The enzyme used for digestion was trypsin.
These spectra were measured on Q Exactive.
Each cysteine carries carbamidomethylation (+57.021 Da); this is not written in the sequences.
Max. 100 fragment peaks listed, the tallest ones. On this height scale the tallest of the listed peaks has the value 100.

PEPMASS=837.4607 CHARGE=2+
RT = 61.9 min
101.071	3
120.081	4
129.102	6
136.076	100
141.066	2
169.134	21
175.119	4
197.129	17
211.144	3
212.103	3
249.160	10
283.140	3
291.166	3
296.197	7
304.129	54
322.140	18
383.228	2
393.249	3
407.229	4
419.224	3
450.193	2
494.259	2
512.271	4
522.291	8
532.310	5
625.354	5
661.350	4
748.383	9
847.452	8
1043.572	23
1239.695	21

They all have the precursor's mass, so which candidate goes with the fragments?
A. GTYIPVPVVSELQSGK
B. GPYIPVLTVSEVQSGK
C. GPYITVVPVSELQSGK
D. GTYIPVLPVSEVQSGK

Which one? A, GTYIPVPVVSELQSGK. Counting the matched b and y ions gives 10 for A, 2 for B, 8 for C and 6 for D.

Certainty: 0.99
Marked peaks: imm(Q) = 101.07 | y1-18 = 129.10 | imm(Y) = 136.08 | b2-18 = 141.07 | PV-28 internal = 169.13 | PV internal = 197.13 | IP internal = 211.14 | y3 = 291.17 | VPV internal = 296.20 | b3-18 = 304.13 | b3 = 322.14 | PVVS internal = 383.23 | PVPV internal = 393.25 | y4 = 419.22 | PVVSE internal = 512.27 | y10(2+) = 522.29 | y5 = 532.31 | PVVSEL internal = 625.35 | y6 = 661.35 | y7 = 748.38 | y8 = 847.45 | y10 = 1043.57 | y12 = 1239.70